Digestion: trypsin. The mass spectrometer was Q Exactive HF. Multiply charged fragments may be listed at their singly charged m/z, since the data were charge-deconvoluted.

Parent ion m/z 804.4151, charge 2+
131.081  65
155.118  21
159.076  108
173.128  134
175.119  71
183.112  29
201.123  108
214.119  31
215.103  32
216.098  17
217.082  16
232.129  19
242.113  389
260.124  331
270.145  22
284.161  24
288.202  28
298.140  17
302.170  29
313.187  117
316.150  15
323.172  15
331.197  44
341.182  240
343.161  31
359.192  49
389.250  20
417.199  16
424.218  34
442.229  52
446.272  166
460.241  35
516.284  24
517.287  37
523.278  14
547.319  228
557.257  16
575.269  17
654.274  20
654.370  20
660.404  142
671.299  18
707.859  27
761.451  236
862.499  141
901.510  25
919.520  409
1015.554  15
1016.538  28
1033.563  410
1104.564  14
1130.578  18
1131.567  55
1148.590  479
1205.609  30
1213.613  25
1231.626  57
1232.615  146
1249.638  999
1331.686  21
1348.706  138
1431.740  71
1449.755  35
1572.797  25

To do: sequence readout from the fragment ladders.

Precursor at m/z 804.4151 and 2+, hence neutral mass 1606.816 Da.

y ions read from the C-terminal end; the starting point is water plus a proton (19.018):
y1 175.119: +156.101 = R
y2 288.202: +113.083 = L/I
y3 389.250: +101.048 = T
y4 446.272: +57.022 = G
y5 547.319: +101.047 = T
y6 660.404: +113.085 = L/I
y7 761.451: +101.047 = T
y8 862.499: +101.048 = T
y9 919.520: +57.021 = G
y10 1033.563: +114.043 = N
y11 1148.590: +115.027 = D
y12 1249.638: +101.048 = T
y13 1348.706: +99.068 = V
y14 1449.755: +101.049 = T
MH+ exceeds the last y ion by 158.07, corresponding to a gap (could be A + S, or G + T, in either order)

Series: b; read from: N-terminus; start: a proton (1.007):
b2 159.076: +158.069 = a gap (could be A + S, or G + T, in either order)
b3 260.124: +101.048 = T
b4 359.192: +99.068 = V
b5 460.241: +101.049 = T
b6 575.269: +115.028 = D

The steps fix <158.069>TVTDNGTTLTGTLR, where a mass stands for residues that they leave open. Any L could be I.

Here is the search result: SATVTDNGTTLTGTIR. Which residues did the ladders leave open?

- SA: calculated 158.069, observed 158.069
Total: 1606.816 Da calculated, 1606.816 Da from the precursor.

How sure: very high, 99%
Ions assigned:
  131.08 a2
  159.08 b2
  173.13 internal TV-CO
  175.12 y1
  183.11 internal TV-H2O
  201.12 internal TV
  217.08 internal TD
  232.13 a3
  242.11 b3-H2O
  260.12 b3
  284.16 internal TVT-H2O
  288.20 y2
  298.14 internal VTD-H2O
  302.17 internal TVT
  316.15 internal VTD
  331.20 a4
  341.18 b4-H2O
  359.19 b4
  389.25 y3
  417.20 internal TVTD
  442.23 b5-H2O
  446.27 y4
  460.24 b5
  517.29 y10²⁺
  547.32 y5
  557.26 b6-H2O
  575.27 b6
  660.40 y6
  671.30 b7-H2O
  761.45 y7
  862.50 y8
  901.51 y9-H2O
  919.52 y9
  1015.55 y10-H2O
  1016.54 y10-NH3
  1033.56 y10
  1130.58 y11-H2O
  1131.57 y11-NH3
  1148.59 y11
  1231.63 y12-H2O
  1232.62 y12-NH3
  1249.64 y12
  1331.69 y13-NH3
  1348.71 y13
  1431.74 y14-H2O
  1449.76 y14